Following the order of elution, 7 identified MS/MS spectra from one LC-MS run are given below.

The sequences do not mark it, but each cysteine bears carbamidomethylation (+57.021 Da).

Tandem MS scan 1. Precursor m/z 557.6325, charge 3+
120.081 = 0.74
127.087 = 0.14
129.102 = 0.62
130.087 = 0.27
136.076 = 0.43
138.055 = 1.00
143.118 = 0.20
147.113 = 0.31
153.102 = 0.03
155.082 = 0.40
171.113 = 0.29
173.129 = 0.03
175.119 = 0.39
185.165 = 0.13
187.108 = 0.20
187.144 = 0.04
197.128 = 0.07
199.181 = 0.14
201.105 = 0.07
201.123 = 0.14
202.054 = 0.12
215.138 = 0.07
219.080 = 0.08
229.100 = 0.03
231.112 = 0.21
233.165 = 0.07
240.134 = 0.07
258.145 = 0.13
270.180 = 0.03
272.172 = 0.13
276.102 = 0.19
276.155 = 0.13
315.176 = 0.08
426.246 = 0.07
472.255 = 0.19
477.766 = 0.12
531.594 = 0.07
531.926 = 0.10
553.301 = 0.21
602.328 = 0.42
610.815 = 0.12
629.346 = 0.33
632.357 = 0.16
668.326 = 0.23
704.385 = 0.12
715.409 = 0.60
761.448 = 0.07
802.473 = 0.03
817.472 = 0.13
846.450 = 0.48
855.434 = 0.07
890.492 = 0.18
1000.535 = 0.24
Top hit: AM(+15.99)GLVAASHLDTVLEK, 90%
Matched peaks: 147.113 (y1), 276.155 (y2), 704.385 (y6), 817.472 (y7), 477.766 (y8++), 219.080 (b2), 276.102 (b3), 129.102 (y1-H2O), 130.087 (y1-NH3), 258.145 (y2-H2O), 155.082 (b2-CH4SO)

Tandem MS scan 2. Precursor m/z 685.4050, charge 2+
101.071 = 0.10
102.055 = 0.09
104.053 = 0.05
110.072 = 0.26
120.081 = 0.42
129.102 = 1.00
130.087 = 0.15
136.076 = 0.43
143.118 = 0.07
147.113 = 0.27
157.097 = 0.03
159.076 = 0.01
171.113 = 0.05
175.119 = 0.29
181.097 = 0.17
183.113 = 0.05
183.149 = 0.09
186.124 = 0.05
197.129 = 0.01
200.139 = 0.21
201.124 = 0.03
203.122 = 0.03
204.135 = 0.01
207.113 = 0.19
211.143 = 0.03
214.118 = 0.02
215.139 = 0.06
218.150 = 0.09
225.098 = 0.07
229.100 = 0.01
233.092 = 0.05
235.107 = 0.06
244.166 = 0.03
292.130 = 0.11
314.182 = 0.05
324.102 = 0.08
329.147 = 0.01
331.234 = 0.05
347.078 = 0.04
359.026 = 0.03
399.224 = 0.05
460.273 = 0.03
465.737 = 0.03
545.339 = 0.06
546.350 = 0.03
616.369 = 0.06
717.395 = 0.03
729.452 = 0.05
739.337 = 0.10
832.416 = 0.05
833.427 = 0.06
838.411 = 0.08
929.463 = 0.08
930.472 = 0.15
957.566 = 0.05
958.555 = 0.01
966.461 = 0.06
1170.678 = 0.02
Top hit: AKNVDILGVELAK, 99%
Matched peaks: 147.113 (y1), 218.150 (y2), 331.234 (y3), 460.273 (y4), 616.369 (y6), 729.452 (y7), 957.566 (y9), 1170.678 (y11), 200.139 (b2), 314.182 (b3), 129.102 (y1-H2O), 130.087 (y1-NH3), 201.124 (y2-NH3), 183.113 (b2-NH3), 102.055 (imm. E)

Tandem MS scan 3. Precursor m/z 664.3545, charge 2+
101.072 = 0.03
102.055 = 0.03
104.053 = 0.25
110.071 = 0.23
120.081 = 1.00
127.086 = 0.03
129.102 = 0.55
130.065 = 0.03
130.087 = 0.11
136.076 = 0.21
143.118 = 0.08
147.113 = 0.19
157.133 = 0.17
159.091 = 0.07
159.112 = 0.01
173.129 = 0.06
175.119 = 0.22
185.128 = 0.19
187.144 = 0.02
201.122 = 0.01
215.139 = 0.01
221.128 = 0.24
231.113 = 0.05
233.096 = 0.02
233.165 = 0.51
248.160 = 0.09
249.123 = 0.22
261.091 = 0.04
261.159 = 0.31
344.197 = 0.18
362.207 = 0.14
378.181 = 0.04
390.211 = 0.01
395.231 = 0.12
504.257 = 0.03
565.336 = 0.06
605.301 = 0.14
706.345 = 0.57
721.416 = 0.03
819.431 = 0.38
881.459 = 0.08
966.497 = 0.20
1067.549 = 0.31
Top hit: LFTFITTNSGAR, 99%
Matched peaks: 175.119 (y1), 390.211 (y4), 504.257 (y5), 605.301 (y6), 706.345 (y7), 819.431 (y8), 966.497 (y9), 1067.549 (y10), 261.159 (b2), 362.207 (b3), 344.197 (b3-H2O), 233.165 (a2), 187.144 (internal-IT-CO), 215.139 (internal-IT), 221.128 (internal-FT-CO), 231.113 (internal-FT-H2O), 249.123 (internal-FT), 120.081 (imm. F)

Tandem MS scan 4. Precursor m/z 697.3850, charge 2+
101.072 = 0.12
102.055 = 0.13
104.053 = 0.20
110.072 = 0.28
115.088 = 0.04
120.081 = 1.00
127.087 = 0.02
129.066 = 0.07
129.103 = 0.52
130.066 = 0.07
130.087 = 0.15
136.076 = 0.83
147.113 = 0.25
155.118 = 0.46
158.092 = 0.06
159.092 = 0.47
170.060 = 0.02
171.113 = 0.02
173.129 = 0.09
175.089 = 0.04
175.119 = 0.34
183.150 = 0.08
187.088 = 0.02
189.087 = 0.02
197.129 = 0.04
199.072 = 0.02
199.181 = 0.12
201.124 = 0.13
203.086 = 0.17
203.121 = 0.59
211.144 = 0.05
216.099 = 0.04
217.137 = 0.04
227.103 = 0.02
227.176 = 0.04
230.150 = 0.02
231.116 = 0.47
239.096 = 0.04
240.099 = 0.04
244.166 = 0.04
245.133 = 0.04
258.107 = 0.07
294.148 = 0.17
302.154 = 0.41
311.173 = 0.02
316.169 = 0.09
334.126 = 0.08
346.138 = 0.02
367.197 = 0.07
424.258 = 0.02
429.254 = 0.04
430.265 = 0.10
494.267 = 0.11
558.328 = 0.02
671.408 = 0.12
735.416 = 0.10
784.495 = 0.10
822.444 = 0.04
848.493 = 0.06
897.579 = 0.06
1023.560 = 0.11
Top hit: VMAMLIIQSIM(+15.99)K, 99%
Matched peaks: 147.113 (y1), 294.148 (y2), 494.267 (y4), 848.493 (y7), 231.116 (b2), 302.154 (b3), 129.103 (y1-H2O), 130.087 (y1-NH3), 230.150 (y2-CH4SO), 430.265 (y4-CH4SO), 558.328 (y5-CH4SO), 671.408 (y6-CH4SO), 784.495 (y7-CH4SO), 897.579 (y8-CH4SO), 203.121 (a2), 316.169 (internal-AML), 334.126 (internal-MAM), 429.254 (internal-AMLI), 101.072 (imm. Q), 104.053 (imm. M)

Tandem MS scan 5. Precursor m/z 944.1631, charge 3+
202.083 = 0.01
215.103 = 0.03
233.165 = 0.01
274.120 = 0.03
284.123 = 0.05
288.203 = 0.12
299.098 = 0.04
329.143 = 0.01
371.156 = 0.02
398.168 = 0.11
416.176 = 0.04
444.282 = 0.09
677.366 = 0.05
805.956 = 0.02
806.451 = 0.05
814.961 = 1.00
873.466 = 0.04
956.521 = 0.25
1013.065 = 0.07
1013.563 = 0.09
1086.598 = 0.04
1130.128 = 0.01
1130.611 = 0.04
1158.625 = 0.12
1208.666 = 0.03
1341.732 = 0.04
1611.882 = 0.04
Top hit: VDNSVGSFLPADPSTLNLLGRPYELR, 90%
Matched peaks: 288.203 (y2), 677.366 (y5), 814.961 (y14++), 956.521 (y17++), 1013.065 (y18++), 1086.598 (y19++), 1158.625 (y21++), 215.103 (b2), 329.143 (b3), 416.176 (b4), 873.466 (y7-NH3), 1611.882 (y14-NH3), 805.956 (y14-H2O++), 806.451 (y14-NH3++), 398.168 (b4-H2O), 202.083 (internal-NS), 284.123 (internal-PAD), 371.156 (internal-ADPS), 1013.563 (y18++ isotope)

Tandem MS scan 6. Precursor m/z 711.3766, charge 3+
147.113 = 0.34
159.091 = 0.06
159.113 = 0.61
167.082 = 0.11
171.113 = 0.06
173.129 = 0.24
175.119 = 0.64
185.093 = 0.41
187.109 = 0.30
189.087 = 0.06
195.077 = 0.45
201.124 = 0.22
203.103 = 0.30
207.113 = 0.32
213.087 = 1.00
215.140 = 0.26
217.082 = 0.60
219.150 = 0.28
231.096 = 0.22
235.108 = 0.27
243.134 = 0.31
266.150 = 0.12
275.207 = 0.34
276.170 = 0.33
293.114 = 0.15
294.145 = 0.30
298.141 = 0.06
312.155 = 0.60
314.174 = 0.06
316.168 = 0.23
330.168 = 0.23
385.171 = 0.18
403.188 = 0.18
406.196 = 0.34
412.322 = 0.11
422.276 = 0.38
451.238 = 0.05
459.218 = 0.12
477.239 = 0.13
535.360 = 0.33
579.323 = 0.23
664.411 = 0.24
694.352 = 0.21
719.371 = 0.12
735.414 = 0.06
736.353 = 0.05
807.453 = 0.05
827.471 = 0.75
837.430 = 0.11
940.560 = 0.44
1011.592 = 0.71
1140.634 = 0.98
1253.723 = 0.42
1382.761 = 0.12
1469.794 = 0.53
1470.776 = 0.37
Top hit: ETVFSVSEIEALYELFKK, 99%
Matched peaks: 147.113 (y1), 275.207 (y2), 422.276 (y3), 535.360 (y4), 664.411 (y5), 827.471 (y6), 940.560 (y7), 1011.592 (y8), 1140.634 (y9), 1253.723 (y10), 1382.761 (y11), 1469.794 (y12), 231.096 (b2), 330.168 (b3), 477.239 (b4), 213.087 (b2-H2O), 312.155 (b3-H2O), 459.218 (b4-H2O), 203.103 (a2), 159.113 (internal-SV-CO), 173.129 (internal-TV-CO), 187.109 (internal-SV), 189.087 (internal-SE-CO), 201.124 (internal-TV), 207.113 (internal-FS-CO), 215.140 (internal-EI-CO), 217.082 (internal-SE), 235.108 (internal-FS), 243.134 (internal-EI), 276.170 (internal-FK), 293.114 (internal-YE), 314.174 (internal-IEA), 406.196 (internal-LYE)

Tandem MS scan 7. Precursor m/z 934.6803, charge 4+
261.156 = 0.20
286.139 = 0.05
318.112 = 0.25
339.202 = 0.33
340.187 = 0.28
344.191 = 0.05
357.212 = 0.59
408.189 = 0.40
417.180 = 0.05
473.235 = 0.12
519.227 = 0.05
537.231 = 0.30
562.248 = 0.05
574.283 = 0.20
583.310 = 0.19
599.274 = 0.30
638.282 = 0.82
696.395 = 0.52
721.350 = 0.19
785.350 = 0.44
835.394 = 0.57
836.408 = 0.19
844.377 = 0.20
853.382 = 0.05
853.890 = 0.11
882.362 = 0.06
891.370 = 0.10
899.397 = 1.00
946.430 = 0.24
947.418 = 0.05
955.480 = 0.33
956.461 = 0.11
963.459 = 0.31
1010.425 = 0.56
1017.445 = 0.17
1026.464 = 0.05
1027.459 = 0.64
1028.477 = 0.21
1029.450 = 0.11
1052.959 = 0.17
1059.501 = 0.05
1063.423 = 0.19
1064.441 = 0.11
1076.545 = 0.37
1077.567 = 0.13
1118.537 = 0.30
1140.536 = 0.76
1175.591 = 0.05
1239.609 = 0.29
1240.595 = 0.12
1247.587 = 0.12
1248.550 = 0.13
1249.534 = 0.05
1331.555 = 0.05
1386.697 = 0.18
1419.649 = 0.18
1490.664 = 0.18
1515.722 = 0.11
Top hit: DKLPEIGSDYEGDANTVMDAVEFVLQNFTEM(+15.99)NK, 99%
Matched peaks: 261.156 (y2), 408.189 (y3), 537.231 (y4), 638.282 (y5), 785.350 (y6), 899.397 (y7), 1027.459 (y8), 1140.536 (y9), 1239.609 (y10), 1386.697 (y11), 1515.722 (y12), 357.212 (b3), 583.310 (b5), 696.395 (b6), 955.480 (b9), 1118.537 (b10), 1247.587 (b11), 1419.649 (b13), 1490.664 (b14), 853.382 (b16++), 344.191 (y3-CH4SO), 473.235 (y4-CH4SO), 519.227 (y4-H2O), 574.283 (y5-CH4SO), 721.350 (y6-CH4SO), 835.394 (y7-CH4SO), 882.362 (y7-NH3), 963.459 (y8-CH4SO), 1010.425 (y8-NH3), 1076.545 (y9-CH4SO), 562.248 (y9-NH3++), 339.202 (b3-H2O), 340.187 (b3-NH3), 844.377 (b16-H2O++), 1017.445 (b19-NH3++), 1052.959 (b20-NH3++), 286.139 (internal-DAV), 318.112 (internal-MDA), 417.180 (internal-VMDA), 853.890 (b16++ isotope)

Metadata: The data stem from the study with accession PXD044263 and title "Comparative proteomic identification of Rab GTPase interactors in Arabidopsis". The analysed material came from Arabidopsis thaliana. Enzymatic digestion was performed using trypsin. Acquired on Q Exactive.